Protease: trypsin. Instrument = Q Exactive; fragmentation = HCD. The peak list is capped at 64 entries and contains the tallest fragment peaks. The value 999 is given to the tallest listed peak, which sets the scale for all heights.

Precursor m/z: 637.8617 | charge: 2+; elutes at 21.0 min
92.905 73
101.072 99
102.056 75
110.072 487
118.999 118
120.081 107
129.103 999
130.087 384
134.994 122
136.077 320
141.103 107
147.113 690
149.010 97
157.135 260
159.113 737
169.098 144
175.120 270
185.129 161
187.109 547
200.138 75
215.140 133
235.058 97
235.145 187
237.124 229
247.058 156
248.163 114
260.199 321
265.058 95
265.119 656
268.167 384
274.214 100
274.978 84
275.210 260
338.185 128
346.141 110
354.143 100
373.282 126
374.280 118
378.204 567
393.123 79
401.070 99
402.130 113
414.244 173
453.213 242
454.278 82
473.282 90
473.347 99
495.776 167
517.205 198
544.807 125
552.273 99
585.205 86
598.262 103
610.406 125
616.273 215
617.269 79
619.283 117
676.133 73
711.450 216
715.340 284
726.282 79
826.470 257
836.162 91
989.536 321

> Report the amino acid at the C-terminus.
The residue is lysine (K).

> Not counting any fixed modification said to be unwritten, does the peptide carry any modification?
No.

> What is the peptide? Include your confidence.
VSVYDTHVVKK 0.99

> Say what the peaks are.
imm H at 110.072, y1-H2O at 129.103, y1-NH3 at 130.087, imm Y at 136.077, y1 at 147.113, a2 at 159.113, b2-H2O at 169.098, b2 at 187.109, b3-H2O at 268.167, y2 at 275.210, internal THV at 338.185, internal DTH at 354.143, y3 at 374.280, internal DTHV at 453.213, y4 at 473.347, internal YDTH at 517.205, y9²⁺ at 544.807, y5 at 610.406, y6 at 711.450, y7 at 826.470, y8 at 989.536

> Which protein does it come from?
DUF2024 domain-containing protein (KsCSTR_01400, Q1PV11, Kuenenia stuttgartiensis), residues 3 to 13 (other genes whose proteins hold it: 1).

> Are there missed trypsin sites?
1 missed: after K10.